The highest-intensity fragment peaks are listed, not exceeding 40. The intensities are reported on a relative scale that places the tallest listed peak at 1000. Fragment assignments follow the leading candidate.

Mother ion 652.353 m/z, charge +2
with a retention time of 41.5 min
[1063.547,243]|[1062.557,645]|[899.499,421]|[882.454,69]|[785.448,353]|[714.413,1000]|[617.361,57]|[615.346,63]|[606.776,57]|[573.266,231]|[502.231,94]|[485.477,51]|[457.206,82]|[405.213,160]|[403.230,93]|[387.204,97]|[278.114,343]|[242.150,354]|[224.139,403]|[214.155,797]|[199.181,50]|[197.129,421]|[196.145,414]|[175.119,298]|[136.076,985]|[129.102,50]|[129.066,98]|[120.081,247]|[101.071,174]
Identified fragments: [(101.07, "a1"), (136.08, "imm. Y"), (175.12, "y1"), (214.16, "a2"), (224.14, "b2-H2O"), (242.15, "b2"), (278.11, "internal YN"), (387.20, "b3-H2O"), (403.23, "y3"), (405.21, "b3"), (502.23, "b4-NH3"), (573.27, "b5-NH3"), (617.36, "y5"), (714.41, "y6"), (785.45, "y7"), (899.50, "y8"), (1062.56, "y9")]
Proposed peptide: QLYNAPTIVER (secure)
Mods: none; Chemical formula: C58H94N16O18; Intensity explained: 78%; Protein match: CTP synthase (pyrG, P0A7E7); Organism: Escherichia coli

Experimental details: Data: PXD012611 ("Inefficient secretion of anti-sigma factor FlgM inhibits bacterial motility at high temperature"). Source species: Escherichia coli. The proteins underwent trypsin digestion. Mass spectrometer used: Q Exactive.